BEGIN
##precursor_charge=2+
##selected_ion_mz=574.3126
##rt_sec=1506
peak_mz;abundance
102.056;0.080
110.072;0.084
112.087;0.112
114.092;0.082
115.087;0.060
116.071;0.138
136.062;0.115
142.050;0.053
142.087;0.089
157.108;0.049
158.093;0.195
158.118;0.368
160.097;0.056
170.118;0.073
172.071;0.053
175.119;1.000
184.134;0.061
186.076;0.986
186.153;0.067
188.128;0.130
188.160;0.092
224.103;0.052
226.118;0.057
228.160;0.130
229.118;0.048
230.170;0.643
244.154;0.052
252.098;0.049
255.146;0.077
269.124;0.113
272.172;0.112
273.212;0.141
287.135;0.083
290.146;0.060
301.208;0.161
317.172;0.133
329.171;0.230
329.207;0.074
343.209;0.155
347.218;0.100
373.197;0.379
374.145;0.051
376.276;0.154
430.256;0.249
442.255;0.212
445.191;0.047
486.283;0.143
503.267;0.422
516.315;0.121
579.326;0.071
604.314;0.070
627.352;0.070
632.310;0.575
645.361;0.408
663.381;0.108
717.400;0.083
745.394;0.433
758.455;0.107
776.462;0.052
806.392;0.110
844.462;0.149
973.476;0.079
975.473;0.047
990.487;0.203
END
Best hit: [TMT6plex]-ASDELVER
Probability correct: 99%
Mass error: +2.0 ppm
Cleavages seen: 6 of 7
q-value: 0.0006
Protein: Sentrin-specific protease 7 (Senp7, Q8BUH8)
Protein's organism: Mus musculus
Observed mass: 1146.611 Da
Fragment assignments: 175.119 (y1), 516.315 (y4), 645.361 (y5), 301.208 (b1), 503.267 (b3), 632.310 (b4), 745.394 (b5), 844.462 (b6), 157.108 (y1-H2O), 158.093 (y1-NH3), 287.135 (y2-NH3), 627.352 (y5-H2O), 273.212 (a1), 604.314 (a4), 717.400 (a5), 445.191 (internal SDEL), 102.056 (imm(E)), 112.087 (imm(R-NH3)), 230.170 (intact tag)

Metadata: The origin of the sample is Mus musculus. Conditions of this sample: strain: C57BL/6 background; material: tibialis anterior muscle; health: mixed: healthy and Duchenne muscular dystrophy models; multiplexed genotypes: wild type, mdx, mdx52 (3 mice each); fraction: IEF fraction 23. Enzymatic digestion was performed using trypsin. Spectra from Q Exactive, fragmentation method HCD.